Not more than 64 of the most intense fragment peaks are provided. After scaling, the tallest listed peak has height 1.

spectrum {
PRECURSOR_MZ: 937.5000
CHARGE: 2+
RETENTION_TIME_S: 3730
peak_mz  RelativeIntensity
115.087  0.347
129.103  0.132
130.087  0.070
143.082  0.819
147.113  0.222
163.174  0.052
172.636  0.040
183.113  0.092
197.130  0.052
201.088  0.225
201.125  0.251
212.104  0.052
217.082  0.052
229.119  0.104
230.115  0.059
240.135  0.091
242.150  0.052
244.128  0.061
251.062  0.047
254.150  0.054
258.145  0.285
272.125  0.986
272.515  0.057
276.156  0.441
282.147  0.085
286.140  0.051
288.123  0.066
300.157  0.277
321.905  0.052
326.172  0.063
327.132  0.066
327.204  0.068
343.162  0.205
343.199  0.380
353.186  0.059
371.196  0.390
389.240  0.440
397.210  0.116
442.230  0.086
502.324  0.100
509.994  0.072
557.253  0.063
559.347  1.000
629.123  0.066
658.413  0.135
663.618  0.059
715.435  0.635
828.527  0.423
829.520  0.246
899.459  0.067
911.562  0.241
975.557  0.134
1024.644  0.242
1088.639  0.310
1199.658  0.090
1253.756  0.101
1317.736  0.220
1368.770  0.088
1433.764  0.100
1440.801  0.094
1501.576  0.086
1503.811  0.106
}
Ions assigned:
115.09: a2
129.10: y1-H2O
130.09: y1-NH3
143.08: b2
147.11: y1
201.09: int. AE
201.13: int. EV-CO
212.10: int. TQ-H2O
217.08: int. DT
229.12: int. EV
230.12: int. TQ
242.15: int. QL
244.13: a3
258.15: y2-H2O
272.13: b3
276.16: y2
282.15: int. AEV-H2O
286.14: int. VAD
300.16: int. AEV
327.20: int. LGVG
343.20: a4
353.19: b4-H2O
371.20: b4
389.24: y3
442.23: b5
502.32: y4
557.25: b6
559.35: y5
658.41: y6
715.44: y7
828.53: y8
899.46: b9
911.56: y9-CH4SO
975.56: y9
1024.64: y10-CH4SO
1088.64: y10
1253.76: y12-CH4SO
1317.74: y12
1368.77: y13-CH4SO
1503.81: y14
Likeliest peptide: AAEVADTQLM[Oxidation]LGVGLIEK
Match probability: 0.99
Runners-up: none in contention
Modifications: oxidation on M10 | Error: -0.6 ppm | Bond coverage: 15 of 17 | Taxon: Homo sapiens

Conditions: The sample was sourced from Homo sapiens. Fragmentation by HCD.